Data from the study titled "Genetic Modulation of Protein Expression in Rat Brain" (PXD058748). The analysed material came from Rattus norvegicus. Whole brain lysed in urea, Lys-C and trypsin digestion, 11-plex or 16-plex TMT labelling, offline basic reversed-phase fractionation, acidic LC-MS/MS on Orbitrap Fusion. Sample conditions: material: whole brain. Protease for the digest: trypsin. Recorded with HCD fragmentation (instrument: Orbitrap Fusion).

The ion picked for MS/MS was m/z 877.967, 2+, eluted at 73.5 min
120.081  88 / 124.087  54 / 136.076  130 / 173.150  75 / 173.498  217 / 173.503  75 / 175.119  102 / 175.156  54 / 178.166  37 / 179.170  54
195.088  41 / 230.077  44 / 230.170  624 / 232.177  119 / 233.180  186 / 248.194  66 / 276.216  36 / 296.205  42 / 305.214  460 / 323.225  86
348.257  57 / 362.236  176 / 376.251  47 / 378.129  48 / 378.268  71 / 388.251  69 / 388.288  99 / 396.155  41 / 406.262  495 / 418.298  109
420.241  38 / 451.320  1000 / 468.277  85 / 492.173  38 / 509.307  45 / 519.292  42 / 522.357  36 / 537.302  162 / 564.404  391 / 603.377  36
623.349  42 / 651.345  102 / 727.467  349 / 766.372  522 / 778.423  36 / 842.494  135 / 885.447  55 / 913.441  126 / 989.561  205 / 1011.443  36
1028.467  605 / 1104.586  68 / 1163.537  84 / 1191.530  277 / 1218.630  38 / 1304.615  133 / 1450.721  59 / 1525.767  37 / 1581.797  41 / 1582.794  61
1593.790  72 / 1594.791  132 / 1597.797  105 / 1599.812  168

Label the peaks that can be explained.
451.320 -> y1; 564.404 -> y2; 727.467 -> y3; 842.494 -> y4; 989.561 -> y5; 1104.586 -> y6; 1218.630 -> y7; 406.262 -> b1; 537.302 -> b2; 651.345 -> b3; 766.372 -> b4; 913.441 -> b5; 1028.467 -> b6; 1191.530 -> b7; 1304.615 -> b8; 519.292 -> b2-H2O; 1011.443 -> b6-NH3; 378.268 -> a1; 509.307 -> a2; 623.349 -> a3; 885.447 -> a5; 1163.537 -> a7; 230.077 -> int ND; 378.129 -> int DFD; 492.173 -> int NDFD; 120.081 -> imm(F); 136.076 -> imm(Y); 305.214 -> cleaved tag

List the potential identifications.
* [TMTpro]-TMNDFDYLK[TMTpro]	99%

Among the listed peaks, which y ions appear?
y1, y2, y3, y4, y5, y6 and y7.